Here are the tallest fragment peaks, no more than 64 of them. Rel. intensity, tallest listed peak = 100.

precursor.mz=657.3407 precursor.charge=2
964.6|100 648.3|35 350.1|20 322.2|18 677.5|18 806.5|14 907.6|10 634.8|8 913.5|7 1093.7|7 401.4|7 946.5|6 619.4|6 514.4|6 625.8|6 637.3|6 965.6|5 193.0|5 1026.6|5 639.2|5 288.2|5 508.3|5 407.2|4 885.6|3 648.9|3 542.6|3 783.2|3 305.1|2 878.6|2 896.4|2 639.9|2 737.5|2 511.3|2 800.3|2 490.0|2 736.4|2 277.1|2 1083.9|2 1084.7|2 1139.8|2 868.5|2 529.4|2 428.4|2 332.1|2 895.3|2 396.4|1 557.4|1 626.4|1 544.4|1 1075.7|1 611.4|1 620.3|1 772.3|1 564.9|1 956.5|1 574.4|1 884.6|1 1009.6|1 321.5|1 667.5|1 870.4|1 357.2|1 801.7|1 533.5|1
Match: [+57.0215]-YEGTEYLILR
Probability: 0.75
Measured neutral mass: 1312.667 Da
Explained peaks:
  193.0 a(1)
  288.2 y(2)
  322.2 a(2)
  350.1 b(2)
  401.4 y(3)
  407.2 b(3)
  508.3 b(4)
  514.4 y(4)
  619.4 b(5)-18
  620.3 b(5)-18 iso1
  637.3 b(5)
  648.3 precursor-18^2
  677.5 y(5)
  806.5 y(6)
  896.4 b(7)-17
  907.6 y(7)
  913.5 b(7)
  946.5 y(8)-18
  964.6 y(8)
  965.6 y(8) iso1
  1026.6 b(8)
  1093.7 y(9)

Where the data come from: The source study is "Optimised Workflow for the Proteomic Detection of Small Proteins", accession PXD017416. The sample material stems from Bacillus subtilis subsp. subtilis str. 168. Recorded for this sample: strain: 168 trp+; material: cells; extract: trypsin digest; method: LTQ Orbitrap Elite, CID. Digestion: trypsin. Fragmentation was carried out by CID. Low-resolution MS/MS; allow 0.5 m/z on fragment masses.